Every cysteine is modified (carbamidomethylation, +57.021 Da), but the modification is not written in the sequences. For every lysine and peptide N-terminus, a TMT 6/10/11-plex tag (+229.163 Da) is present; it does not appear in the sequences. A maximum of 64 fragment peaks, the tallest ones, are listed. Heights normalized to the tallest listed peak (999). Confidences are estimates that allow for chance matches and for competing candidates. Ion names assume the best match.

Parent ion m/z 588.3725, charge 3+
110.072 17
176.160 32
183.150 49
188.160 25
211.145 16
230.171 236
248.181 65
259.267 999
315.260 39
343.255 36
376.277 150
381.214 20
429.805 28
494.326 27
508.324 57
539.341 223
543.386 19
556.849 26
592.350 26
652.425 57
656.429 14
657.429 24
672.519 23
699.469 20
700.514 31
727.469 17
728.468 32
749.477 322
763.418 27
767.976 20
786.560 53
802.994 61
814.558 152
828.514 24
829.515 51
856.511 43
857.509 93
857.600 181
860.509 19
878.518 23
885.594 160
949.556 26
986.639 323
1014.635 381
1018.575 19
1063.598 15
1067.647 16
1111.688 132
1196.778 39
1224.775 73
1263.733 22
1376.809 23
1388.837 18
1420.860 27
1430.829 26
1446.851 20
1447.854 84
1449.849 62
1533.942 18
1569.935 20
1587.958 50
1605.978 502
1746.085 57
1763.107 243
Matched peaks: 376.277 = y1 +K, 539.341 = y2 +Y, 652.425 = y3 +I, 749.477 = y4 +P, 878.518 = y5 +E, 949.556 = y6 +A, 1063.598 = y7 +N, 1420.860 = y8 +K, 343.255 = b1 +L, 700.514 = b2 +K, 814.558 = b3 +N, 885.594 = b4 +A, 1014.635 = b5 +E, 1111.688 = b6 +P, 1224.775 = b7 +I, 860.509 = y5-H2O, 315.260 = a1, 672.519 = a2, 786.560 = a3, 857.600 = a4, 986.639 = a5, 1196.778 = a7, 1763.107 = p, 230.171 = cleaved tag
Putative peptide: LKNAEPIYK
Confidence: 99%
Mods: only the fixed ones; Molecular formula: C74[13C]12H142N15[15N]3O20; Monoisotopic mass: 1762.0961 Da; Error: -0.3 ppm; Intensity explained: 52%; Bonds covered: 8 of 8; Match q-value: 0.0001; Source protein: Sporulation protein YpeB (ypeB, P38490); Species: Bacillus subtilis

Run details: Source species: Bacillus subtilis PY79. Sample details: strain: PY79; material: mature spores; extract: high pH reversed-phase peptide fraction; fraction: 6. Proteolytic enzyme: trypsin. Instrument | Orbitrap Fusion.